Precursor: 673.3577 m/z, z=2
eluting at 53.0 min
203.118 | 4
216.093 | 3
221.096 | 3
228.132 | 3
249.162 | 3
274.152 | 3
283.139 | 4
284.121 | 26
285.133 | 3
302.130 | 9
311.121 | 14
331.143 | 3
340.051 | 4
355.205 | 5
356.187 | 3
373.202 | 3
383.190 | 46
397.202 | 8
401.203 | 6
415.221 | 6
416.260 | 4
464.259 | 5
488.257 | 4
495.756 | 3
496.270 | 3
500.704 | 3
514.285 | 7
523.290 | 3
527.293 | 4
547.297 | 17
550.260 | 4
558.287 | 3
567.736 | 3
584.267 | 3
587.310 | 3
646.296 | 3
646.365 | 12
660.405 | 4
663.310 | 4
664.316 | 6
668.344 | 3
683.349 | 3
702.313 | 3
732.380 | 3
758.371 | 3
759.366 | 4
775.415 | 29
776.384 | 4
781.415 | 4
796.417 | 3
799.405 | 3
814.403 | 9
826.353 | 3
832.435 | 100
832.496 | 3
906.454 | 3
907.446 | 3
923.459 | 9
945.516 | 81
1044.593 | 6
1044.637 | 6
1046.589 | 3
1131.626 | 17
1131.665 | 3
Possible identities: {"DVSVLGQ(+0.98)VMQLR": 0.99}
Calculated monoisotopic mass: 1344.7071 Da; Bond coverage: 8 of 11; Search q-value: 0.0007; Protein match: Peptidase, M16 family (CCNA_02721, A0A0H3CCX1); Organism: Caulobacter vibrioides; Neutral mass: 1344.701 Da; Order not shown by the fragments: D1-V2, Q10-R12
Annotated peaks:
284.121  b3-H2O
302.130  b3
383.190  b4-H2O
401.203  b4
416.260  y3
496.270  b5-H2O
514.285  b5
547.297  y4
646.365  y5
775.415  y6
781.415  b8-H2O
799.405  b8
832.435  y7
945.516  y8
1044.593  y9
1131.626  y10

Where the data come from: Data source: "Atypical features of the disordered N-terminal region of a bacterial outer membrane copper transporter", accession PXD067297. Source organism: Caulobacter vibrioides NA1000. Conditions of this sample: strain: NA1000; medium: PYE. The enzyme used for digestion was trypsin. Instrument for these spectra: timsTOF Pro.